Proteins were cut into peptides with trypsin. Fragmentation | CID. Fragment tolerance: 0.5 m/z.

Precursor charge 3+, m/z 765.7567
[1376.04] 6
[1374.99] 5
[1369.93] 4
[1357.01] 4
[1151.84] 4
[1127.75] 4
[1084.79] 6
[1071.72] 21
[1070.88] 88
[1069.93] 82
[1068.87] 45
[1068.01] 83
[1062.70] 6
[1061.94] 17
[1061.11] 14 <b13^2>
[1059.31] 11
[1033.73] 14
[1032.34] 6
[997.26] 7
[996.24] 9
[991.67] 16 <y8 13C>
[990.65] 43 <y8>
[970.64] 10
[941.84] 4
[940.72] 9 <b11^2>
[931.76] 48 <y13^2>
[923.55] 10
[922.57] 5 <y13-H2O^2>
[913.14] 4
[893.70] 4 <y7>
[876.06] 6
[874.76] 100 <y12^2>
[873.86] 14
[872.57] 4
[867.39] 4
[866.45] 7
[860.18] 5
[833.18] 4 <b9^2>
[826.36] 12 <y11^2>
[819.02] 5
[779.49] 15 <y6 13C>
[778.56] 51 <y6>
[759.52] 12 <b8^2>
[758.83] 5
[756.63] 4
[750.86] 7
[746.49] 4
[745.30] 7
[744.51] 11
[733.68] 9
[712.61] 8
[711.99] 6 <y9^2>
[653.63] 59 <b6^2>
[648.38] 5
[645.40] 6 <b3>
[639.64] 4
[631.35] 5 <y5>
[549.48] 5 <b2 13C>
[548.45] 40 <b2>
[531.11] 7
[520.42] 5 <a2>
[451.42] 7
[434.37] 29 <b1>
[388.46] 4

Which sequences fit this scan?
(+304.21)-ENPPMK(+304.21)PDFSQLQR (prob. 0.99)

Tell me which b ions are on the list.
b1, b2, b3, b6, b8, b9, b11 and b13.

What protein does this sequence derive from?
Histone chaperone ASF1B (ASF1B, Q9NVP2), residues 124 to 137.

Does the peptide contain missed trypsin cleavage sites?
It has none.

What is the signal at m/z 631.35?
You are looking at y5 at m/z 631.35, which corresponds to the last 5 residues (SQLQR), charge 1+.